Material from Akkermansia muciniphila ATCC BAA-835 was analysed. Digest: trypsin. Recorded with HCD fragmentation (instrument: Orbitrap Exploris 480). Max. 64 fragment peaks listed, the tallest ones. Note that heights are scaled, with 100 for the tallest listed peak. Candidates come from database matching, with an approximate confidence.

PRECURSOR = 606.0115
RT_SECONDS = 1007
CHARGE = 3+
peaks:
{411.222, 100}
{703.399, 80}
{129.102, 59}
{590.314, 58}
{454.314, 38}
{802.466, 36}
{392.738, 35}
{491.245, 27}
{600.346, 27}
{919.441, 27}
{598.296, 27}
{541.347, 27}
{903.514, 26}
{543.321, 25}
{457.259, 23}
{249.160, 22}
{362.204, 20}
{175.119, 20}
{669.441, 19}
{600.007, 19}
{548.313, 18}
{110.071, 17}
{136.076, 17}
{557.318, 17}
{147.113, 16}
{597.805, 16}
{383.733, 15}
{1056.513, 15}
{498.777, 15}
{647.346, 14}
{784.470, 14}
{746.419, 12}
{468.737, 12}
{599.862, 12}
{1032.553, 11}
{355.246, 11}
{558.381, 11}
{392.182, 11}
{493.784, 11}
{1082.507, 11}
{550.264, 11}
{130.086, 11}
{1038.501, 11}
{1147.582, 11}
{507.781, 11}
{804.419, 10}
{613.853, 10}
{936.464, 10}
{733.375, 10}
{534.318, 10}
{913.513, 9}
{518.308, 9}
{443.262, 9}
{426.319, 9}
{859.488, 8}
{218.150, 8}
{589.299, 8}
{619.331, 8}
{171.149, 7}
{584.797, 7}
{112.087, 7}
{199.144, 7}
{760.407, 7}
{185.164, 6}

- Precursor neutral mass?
  Applying (m/z − 1.00728) × 3 yields 1815.013 Da.

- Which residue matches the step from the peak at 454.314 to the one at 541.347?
  The spacing comes out at 87.033. That corresponds to serine (S), residue mass 87.032.

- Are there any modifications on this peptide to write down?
  No, none.

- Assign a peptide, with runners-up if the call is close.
  RVVVSKDETVIVEGSAK
Confidence: 0.99

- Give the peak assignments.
  703.399,y7
129.102,y1-18
590.314,y6
454.314,b4
802.466,y8
392.738,b7^2
491.245,y5
600.346,precursor-18^3+i
541.347,b5
903.514,y9
457.259,b8^2
362.204,y4
669.441,b6
600.007,precursor-18^3
548.313,b10-18^2
557.318,b10^2
147.113,y1
383.733,b7-18^2
498.777,b9-18^2
784.470,b7
1032.553,y10
355.246,b3
130.086,y1-17
1147.582,y11
507.781,b9^2
613.853,b11^2
913.513,b8
426.319,a4
218.150,y2
171.149,VV-28 internal
112.087,imm. R-17
199.144,VV internal

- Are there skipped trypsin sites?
  Missed cleavages: 2; C-terminal to R1 and K6.

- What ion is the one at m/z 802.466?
  Identity of m/z 802.466: y8 - the last 8 residues (VIVEGSAK), charge 1+.